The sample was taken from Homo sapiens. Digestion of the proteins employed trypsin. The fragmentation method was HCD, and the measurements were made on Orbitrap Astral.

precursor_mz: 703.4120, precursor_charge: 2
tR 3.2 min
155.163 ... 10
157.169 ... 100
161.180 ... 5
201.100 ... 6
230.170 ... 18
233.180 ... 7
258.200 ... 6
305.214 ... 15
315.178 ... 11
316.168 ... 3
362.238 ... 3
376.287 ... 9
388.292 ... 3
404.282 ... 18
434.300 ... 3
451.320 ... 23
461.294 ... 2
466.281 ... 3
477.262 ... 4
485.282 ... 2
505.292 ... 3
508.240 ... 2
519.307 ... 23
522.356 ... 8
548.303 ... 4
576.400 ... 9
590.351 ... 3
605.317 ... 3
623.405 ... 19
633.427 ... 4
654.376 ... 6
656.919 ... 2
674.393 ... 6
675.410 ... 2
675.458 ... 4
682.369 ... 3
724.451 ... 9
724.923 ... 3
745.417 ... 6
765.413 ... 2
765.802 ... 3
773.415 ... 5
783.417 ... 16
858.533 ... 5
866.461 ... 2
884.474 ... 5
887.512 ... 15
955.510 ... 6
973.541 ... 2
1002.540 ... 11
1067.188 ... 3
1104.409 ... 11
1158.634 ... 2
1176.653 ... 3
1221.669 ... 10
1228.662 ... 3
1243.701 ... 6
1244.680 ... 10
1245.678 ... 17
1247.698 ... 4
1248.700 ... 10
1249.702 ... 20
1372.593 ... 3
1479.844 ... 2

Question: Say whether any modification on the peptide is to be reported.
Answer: Yes, list a TMTpro tag on the N-terminus and a TMTpro tag on K7.

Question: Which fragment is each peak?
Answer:
- whole tag, 305.214
- a1, 376.287
- b1, 404.282
- y1-NH3, 434.300
- y1, 451.320
- b2, 519.307
- y2, 522.356
- y3, 623.405
- a3, 654.376
- b3, 682.369
- y4, 724.451
- b4-H2O, 765.413
- b4, 783.417
- b5-H2O, 866.461
- b5, 884.474
- y5, 887.512
- b6, 955.510
- y6, 1002.540

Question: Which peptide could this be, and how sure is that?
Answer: [TMTpro]-VDYTTAK[TMTpro] (confidence 99%)